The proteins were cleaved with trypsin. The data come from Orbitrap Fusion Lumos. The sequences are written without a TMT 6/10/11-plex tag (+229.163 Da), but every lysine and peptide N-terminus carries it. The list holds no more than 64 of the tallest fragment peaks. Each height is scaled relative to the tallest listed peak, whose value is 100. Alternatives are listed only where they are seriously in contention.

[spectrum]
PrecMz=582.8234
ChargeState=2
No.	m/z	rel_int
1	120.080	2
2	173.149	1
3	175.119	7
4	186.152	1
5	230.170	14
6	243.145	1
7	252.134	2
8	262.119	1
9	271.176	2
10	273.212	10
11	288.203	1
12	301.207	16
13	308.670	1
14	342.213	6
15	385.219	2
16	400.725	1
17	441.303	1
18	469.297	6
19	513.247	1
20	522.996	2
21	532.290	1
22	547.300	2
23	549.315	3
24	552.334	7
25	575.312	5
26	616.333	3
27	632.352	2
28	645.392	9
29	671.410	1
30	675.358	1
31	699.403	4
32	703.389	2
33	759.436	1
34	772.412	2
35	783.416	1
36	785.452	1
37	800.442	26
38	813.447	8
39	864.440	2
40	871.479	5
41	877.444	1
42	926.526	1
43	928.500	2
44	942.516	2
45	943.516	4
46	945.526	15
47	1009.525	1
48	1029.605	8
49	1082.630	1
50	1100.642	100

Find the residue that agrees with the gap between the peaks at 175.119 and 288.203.
Taking the difference yields 113.084, in agreement with leucine or isoleucine (L/I), residue mass 113.084.

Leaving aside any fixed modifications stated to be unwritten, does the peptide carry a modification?
Yes: oxidation on M4.

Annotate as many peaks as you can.
175.119 is y1 +R; 288.203 is y2 +I; 549.315 is y4 +FN; 864.440 is y7 +PAM[Oxidation]; 301.207 is b1 +A; 469.297 is b3 +PA; 616.333 is b4 +M[Oxidation]; 877.444 is b6 +FN; 271.176 is y2-NH3; 385.219 is y3-NH3; 532.290 is y4-NH3; 632.352 is y5-CH4SO; 703.389 is y6-CH4SO; 800.442 is y7-CH4SO; 552.334 is b4-CH4SO; 699.403 is b5-CH4SO; 813.447 is b6-CH4SO; 926.526 is b7-CH4SO; 273.212 is a1; 441.303 is a3; 120.080 is F immonium; 230.170 is cleaved tag

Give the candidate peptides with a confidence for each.
APAM[Oxidation]FNIR
Posterior probability: 0.99
Next best: nothing close

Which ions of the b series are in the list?
b1, b3, b4 and b6.

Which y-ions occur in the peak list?
y1, y2, y4 and y7.